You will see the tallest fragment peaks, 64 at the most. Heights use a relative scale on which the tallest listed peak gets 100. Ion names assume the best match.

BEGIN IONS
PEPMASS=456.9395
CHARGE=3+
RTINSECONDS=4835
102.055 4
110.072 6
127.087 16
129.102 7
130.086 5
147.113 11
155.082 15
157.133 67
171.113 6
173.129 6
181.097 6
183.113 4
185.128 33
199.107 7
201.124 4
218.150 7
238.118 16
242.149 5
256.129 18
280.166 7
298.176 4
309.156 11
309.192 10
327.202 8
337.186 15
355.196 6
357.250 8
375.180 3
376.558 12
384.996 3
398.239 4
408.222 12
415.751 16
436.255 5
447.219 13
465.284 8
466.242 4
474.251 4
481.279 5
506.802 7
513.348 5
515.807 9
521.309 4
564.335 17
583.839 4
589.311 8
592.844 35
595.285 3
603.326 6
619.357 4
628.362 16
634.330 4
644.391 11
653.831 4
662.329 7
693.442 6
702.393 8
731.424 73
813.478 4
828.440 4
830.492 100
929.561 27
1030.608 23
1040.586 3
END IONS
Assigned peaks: {"147.113": "y1 +K", "357.250": "y3 +PL", "513.348": "y4 +R", "644.391": "y5 +M", "731.424": "y6 +S", "830.492": "y7 +V", "415.751": "y7 2+", "929.561": "y8 +V", "465.284": "y8 2+", "1030.608": "y9 +T", "515.807": "y9 2+", "564.335": "y10 2+ +P", "376.558": "y10 3+", "592.844": "y11 2+ +G", "628.362": "y12 2+ +A", "185.128": "b2 +LA", "242.149": "b3 +G", "129.102": "y1-H2O", "130.086": "y1-NH3", "506.802": "y9-H2O 2+", "583.839": "y11-H2O 2+", "619.357": "y12-H2O 2+", "521.309": "b6-H2O", "157.133": "a2", "127.087": "int(GP-CO)", "155.082": "int(GP)", "171.113": "int(PT-CO)", "173.129": "int(TV-CO)", "181.097": "int(PT-H2O)", "183.113": "int(TV-H2O)", "199.107": "int(PT)", "201.124": "int(TV)", "238.118": "int(GPT-H2O)", "256.129": "int(GPT)", "280.166": "int(PTV-H2O)", "298.176": "int(PTV)", "355.196": "int(GPTV)", "375.180": "int(SMR)", "474.251": "int(VSMR)"}
Best match: LAGPTVVSMRPLK (prob. 99%)
Modifications: none | Theoretical neutral mass: 1367.7959 Da | Precursor error: +0.6 ppm | Protein match: Putative hydro-lyase PA2116 (PA2116, Q9I1Z9) | Organism: Pseudomonas aeruginosa | Neutral mass: 1367.797 Da | Residues the ladder does not order: P11-L12

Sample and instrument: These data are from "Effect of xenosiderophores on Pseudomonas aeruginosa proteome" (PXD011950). The sample material stems from Pseudomonas aeruginosa PAO1. The sample: strain: PAO1; material: cell lysate; medium: iron-starvation medium. The peptides result from digestion with trypsin. Instrument = Q Exactive.